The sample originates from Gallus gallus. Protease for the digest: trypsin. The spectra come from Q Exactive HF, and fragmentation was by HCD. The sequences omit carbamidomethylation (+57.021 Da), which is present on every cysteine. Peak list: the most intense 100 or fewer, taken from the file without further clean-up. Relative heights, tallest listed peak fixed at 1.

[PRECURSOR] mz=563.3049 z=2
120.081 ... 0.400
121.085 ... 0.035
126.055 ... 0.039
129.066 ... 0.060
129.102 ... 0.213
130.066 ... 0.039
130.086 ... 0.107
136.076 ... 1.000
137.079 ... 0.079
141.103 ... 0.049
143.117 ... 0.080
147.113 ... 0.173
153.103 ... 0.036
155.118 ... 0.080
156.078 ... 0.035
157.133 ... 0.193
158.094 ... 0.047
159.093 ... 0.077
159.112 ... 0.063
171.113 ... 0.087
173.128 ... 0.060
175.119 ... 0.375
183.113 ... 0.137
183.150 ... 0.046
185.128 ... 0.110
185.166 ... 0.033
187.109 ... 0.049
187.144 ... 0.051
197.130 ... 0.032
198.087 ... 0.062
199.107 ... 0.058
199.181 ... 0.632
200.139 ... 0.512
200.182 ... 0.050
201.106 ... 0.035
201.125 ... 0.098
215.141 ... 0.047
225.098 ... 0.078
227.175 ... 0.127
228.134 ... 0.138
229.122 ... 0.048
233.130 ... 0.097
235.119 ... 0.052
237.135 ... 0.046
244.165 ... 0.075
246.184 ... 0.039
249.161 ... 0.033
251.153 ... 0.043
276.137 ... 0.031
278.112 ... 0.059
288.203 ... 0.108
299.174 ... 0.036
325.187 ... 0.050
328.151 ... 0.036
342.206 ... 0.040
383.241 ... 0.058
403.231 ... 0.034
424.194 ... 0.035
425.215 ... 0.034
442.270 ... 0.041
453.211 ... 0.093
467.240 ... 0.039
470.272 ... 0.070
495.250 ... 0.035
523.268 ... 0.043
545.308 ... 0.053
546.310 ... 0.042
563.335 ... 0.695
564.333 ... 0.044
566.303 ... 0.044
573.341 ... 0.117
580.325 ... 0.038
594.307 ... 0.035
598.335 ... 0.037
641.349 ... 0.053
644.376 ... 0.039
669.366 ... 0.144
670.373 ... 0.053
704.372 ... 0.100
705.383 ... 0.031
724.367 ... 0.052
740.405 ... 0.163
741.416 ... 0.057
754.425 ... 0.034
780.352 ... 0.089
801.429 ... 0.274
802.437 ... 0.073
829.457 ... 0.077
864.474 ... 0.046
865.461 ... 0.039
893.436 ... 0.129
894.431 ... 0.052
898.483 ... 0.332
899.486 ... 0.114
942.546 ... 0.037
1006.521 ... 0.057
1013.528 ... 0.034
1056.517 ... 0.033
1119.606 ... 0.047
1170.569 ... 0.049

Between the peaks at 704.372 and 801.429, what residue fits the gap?
Measured gap 97.057 versus residue mass 97.053: a match to proline (P).

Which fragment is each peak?
y1 +R = 175.12; y3 +LD = 403.23; y5 +AV = 573.34; y6 +M = 704.37; y7 +P = 801.43; y8 +P = 898.48; b2 +NL = 228.13; b3 +P = 325.19; y1-NH3 = 158.09; a2 = 200.14; y7 iso1 = 802.44; y8 iso1 = 899.49

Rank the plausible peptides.
NLPPMAVLDR [90%]

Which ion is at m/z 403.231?
m/z 403.231, ion y3, the last 3 residues (LDR), charge 1+.

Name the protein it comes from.
Unconventional myosin-Ia (MYO1A, P47807), residues 797 to 806.

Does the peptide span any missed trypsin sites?
No missed cleavages.